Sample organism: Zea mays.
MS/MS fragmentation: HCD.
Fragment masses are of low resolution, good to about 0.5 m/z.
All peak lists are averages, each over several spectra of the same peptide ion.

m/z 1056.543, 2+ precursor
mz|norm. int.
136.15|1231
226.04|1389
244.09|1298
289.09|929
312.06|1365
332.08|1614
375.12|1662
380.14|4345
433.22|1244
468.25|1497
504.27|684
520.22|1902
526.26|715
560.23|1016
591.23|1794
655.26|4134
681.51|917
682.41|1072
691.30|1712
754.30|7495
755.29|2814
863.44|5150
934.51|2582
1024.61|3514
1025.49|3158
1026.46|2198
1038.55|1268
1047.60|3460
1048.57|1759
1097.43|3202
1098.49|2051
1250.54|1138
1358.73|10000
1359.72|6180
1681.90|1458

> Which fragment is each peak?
{"332.08": "y3", "433.22": "y4", "520.22": "y5", "863.44": "y8", "934.51": "y9", "468.25": "y9^2", "1358.73": "y13", "380.14": "b3", "655.26": "b5", "754.30": "b6", "244.09": "y2-NH3", "226.04": "b2-NH3", "755.29": "b6 M+1", "1359.72": "y13 M+1"}

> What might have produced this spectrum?
IEHM(ox)QVPVDIAPVFSTANK
Confidence in the match: 99%

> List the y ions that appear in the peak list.
y3, y4, y5, y8, y9 and y13.

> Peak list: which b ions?
b3, b5 and b6.

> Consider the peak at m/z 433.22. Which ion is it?
m/z 433.22 is identified as y4, representing the last 4 residues (TANK), charge 1+.